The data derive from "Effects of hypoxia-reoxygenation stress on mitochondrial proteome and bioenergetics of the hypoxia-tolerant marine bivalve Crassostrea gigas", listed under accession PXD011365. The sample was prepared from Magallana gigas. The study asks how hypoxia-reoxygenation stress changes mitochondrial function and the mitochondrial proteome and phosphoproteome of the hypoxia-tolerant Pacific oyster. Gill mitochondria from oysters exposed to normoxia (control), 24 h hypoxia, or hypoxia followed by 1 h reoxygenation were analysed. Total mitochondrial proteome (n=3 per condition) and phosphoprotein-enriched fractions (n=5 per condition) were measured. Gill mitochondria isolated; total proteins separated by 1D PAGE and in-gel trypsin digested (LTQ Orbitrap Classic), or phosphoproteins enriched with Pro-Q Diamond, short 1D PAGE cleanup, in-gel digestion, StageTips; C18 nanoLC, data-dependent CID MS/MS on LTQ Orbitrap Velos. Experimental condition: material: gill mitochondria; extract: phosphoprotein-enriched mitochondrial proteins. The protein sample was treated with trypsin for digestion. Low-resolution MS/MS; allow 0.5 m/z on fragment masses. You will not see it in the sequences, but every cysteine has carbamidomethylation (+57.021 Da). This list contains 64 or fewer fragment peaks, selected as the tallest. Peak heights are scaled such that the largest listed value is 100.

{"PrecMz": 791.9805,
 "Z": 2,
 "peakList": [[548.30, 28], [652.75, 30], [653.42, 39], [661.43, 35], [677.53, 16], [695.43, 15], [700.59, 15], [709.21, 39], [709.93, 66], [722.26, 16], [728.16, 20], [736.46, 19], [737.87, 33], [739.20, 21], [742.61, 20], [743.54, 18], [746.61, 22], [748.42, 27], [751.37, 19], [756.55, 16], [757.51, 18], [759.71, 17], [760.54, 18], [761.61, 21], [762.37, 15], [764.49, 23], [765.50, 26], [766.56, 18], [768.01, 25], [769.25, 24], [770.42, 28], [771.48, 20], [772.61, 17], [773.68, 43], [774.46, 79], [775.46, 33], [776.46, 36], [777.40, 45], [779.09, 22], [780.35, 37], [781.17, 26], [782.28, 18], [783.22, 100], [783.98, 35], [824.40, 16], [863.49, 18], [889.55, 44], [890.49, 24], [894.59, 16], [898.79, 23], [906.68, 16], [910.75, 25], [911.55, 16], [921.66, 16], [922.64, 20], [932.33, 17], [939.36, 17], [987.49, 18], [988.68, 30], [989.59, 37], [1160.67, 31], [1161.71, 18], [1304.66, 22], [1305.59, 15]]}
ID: VPIIGTILDLPYIR - 90%
Precursor error: -1.9 ppm; Intensity explained: 22%; Backbone bonds with an ion: 6 of 13; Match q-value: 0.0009; Species: Magallana gigas; Precursor neutral mass: 1581.946 Da
Matched peaks: [(548.30, "y4"), (661.43, "y5"), (776.46, "y6"), (889.55, "y7"), (1160.67, "y10"), (742.61, "y13²⁺"), (922.64, "b9"), (894.59, "a9"), (783.22, "parent-H2O²⁺"), (890.49, "y7 isotope"), (1161.71, "y10 isotope")]